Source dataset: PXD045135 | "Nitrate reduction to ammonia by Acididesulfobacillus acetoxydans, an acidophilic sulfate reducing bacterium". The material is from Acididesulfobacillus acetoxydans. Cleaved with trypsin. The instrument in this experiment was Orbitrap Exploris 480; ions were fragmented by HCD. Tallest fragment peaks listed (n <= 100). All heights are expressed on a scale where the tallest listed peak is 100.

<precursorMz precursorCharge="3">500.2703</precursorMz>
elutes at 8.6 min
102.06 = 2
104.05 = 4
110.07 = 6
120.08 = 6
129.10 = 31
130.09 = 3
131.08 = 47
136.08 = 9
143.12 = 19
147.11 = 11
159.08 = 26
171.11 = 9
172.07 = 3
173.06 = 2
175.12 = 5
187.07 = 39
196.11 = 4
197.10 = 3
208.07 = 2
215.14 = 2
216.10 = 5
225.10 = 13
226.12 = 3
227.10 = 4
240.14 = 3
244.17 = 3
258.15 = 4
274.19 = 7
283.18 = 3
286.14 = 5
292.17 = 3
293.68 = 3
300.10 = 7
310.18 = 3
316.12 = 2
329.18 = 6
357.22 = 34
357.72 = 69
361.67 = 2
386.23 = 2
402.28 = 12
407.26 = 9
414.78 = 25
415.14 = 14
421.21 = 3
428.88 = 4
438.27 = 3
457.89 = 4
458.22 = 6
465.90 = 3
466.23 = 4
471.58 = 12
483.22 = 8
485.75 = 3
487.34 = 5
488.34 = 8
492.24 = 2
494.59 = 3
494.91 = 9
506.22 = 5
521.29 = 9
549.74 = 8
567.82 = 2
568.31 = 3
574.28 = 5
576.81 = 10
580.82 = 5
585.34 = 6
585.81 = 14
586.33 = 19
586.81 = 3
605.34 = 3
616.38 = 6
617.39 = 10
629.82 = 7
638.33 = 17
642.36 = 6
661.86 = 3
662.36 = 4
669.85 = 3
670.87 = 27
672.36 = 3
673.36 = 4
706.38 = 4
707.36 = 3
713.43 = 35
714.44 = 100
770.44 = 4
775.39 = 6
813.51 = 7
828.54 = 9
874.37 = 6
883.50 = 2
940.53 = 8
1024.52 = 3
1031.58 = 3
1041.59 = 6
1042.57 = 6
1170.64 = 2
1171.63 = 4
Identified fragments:
147.11 y1
310.18 y2
438.27 y3
883.50 y7
940.53 y8
1041.59 y9
521.29 y9^2+
1170.64 y10
585.81 y10^2+
642.36 y11^2+
670.87 y12^2+
706.38 y13^2+
159.08 b2
216.10 b3
329.18 b4
458.22 b5
129.10 y1-18
130.09 y1-17
576.81 y10-18^2+
661.86 y12-18^2+
662.36 y12-17^2+
1171.63 b12-18
586.81 b12-17^2+
131.08 a2
494.59 precursor-17^3+
102.06 imm E
136.08 imm Y
Call: SAGIETGGPYKKYK (high, 99%)
Modifications: none | Molecular formula: C68H107N17O21 | Theoretical neutral mass: 1497.7827 Da | Bonds covered: 10 of 13 | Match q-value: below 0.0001 | Source protein: PrkA serine protein kinase C-terminal domain (DEACI_1900, A0A8S0XBH5) | Taxon: Acididesulfobacillus acetoxydans | Neutral mass: 1497.789 Da | Order not fixed by the main ion series: G8-K11